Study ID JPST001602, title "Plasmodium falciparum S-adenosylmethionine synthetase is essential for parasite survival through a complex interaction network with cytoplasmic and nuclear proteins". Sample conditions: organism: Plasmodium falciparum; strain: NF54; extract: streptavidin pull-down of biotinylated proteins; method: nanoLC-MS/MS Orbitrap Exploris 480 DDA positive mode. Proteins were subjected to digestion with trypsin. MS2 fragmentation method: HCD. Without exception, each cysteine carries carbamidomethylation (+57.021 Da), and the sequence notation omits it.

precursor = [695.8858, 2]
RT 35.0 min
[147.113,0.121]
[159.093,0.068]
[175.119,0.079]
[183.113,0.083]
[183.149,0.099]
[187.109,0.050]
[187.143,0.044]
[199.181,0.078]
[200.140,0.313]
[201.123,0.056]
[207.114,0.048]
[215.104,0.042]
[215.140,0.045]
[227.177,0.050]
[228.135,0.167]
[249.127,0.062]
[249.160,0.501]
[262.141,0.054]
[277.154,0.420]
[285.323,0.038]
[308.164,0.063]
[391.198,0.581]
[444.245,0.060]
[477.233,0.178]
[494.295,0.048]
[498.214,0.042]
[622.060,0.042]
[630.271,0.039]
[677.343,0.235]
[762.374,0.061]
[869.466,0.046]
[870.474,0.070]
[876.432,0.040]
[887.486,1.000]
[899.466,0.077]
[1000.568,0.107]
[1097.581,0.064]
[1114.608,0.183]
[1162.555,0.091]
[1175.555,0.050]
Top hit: YLNLPISITNDK
ID confidence: confident, 99%
Modified residues: none
Elemental formula: C63H103N15O20
Calculated monoisotopic mass: 1389.7504 Da
Explained intensity: 77%
Precursor neutral mass: 1389.757 Da
Order not fixed by the main ion series: Y1-L2, P5-I6, S7-I8, T9-N10
Fragment assignments: y1 (147.113), internal IS-H2O (183.113), internal IT-CO (187.143), internal LN-CO (200.140), internal IS (201.123), internal IT (215.140), internal LN (228.135), a2 (249.160), y2 (262.141), b2 (277.154), b3 (391.198), y8 2+ (444.245), y4 (477.233), y6 (677.343), y8-H2O (869.466), y8 (887.486), y9 (1000.568), y10-NH3 (1097.581), y10 (1114.608)